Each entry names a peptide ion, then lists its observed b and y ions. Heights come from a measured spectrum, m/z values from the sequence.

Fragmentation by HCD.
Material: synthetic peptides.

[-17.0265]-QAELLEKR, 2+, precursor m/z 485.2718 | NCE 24
175.119, 25 y1
183.076, 9 b2
303.214, 99 y2
312.119, 33 b3
329.716, 57 y5(2+)
394.237, 25 y6(2+)
398.216, 4 b7(2+)
425.203, 87 b4
432.257, 100 y3
538.287, 51 b5
545.341, 98 y4
658.425, 22 y5
667.330, 17 b6
787.467, 3 y6

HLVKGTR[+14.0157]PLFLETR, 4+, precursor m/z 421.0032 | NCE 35
175.119, 16 y1
251.150, 100 b2
268.171, 2 b5(2+)
276.167, 52 y2
350.219, 22 b3
403.753, 4 b7(2+)
405.209, 40 y3
508.822, 16 b9(2+)
518.293, 26 y4
573.835, 2 y9(2+)
582.356, 8 b10(2+)
602.346, 29 y10(2+)
665.362, 6 y5
666.393, 2 y11(2+)
772.470, 6 y13(2+)
778.446, 1 y6
875.499, 6 y7

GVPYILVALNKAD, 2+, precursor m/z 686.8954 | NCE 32
134.045, 5 y1
157.097, 17 b2
205.082, 10 y2
254.150, 13 b3
333.177, 36 y3
417.213, 12 b4
447.220, 40 y4
530.297, 23 b5
560.304, 34 y5
608.850, 48 y11(2+)
631.341, 89 y6
643.381, 15 b6
658.385, 10 y12(2+)
730.409, 74 y7
742.450, 5 b7
813.487, 4 b8
843.493, 100 y8
956.578, 60 y9
1119.641, 23 y10
1216.694, 31 y11

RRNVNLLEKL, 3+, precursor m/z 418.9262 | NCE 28
132.102, 14 y1
260.197, 7 y2
320.686, 5 b5(2+)
377.228, 16 b6(2+)
389.239, 1 y3
433.770, 32 b7(2+)
498.291, 100 b8(2+)
502.324, 1 y4
562.338, 59 b9(2+)

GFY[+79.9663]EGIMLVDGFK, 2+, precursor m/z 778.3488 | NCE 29
147.113, 13 y1
205.097, 24 b2
294.181, 3 y2
351.203, 27 y3
448.127, 85 b3
466.230, 38 y4
565.298, 33 y5
577.169, 23 b4
634.191, 16 b5
678.382, 31 y6
747.275, 10 b6
749.838, 5 y12(2+)
809.423, 90 y7
878.315, 4 b7
922.507, 18 y8
979.528, 100 y9
991.399, 3 b8
1108.571, 57 y10
1351.600, 55 y11